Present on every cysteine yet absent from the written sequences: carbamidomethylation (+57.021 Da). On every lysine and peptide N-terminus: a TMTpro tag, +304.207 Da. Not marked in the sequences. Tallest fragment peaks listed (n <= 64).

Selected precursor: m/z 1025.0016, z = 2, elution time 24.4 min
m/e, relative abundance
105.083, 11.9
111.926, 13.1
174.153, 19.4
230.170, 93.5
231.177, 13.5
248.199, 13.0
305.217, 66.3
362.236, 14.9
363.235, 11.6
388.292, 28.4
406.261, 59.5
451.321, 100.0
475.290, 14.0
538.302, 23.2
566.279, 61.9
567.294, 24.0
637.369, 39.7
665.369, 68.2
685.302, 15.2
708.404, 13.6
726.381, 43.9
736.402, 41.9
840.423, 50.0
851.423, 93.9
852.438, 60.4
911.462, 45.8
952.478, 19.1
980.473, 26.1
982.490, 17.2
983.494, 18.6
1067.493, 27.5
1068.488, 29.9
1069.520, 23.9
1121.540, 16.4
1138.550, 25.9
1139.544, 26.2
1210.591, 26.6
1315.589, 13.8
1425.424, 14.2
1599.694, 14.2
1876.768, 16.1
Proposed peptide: TCVADESAANCDK - confident, 99%
PTMs: only the fixed ones | Formula: C70[13C]14H139N19[15N]4O31S2 | Monoisotopic mass: 2047.9800 Da | Error: +4.2 ppm | Backbone bonds with an ion: 10 of 12 | Protein match: Albumin (Alb, P07724) | Protein positions: 76-88 | Taxon: Mus musculus | Observed mass: 2047.989 Da | Stretches of unproven order: C2-V3, C11-D12
Ions assigned:
m/z 305.217: intact tag
m/z 406.261: b1
m/z 451.321: y1
m/z 538.302: a2
m/z 637.369: a3
m/z 665.369: b3
m/z 708.404: a4
m/z 726.381: y3
m/z 736.402: b4
m/z 840.423: y4
m/z 851.423: b5
m/z 911.462: y5
m/z 952.478: a6
m/z 980.473: b6
m/z 982.490: y6
m/z 983.494: y6 13C
m/z 1067.493: b7
m/z 1068.488: b7 13C
m/z 1069.520: y7
m/z 1138.550: b8
m/z 1139.544: b8 13C

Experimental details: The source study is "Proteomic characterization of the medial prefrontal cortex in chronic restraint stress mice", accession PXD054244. Sampled organism(s): Mus musculus. Digestion of the proteins employed trypsin. Analysis was carried out on Orbitrap Fusion Lumos.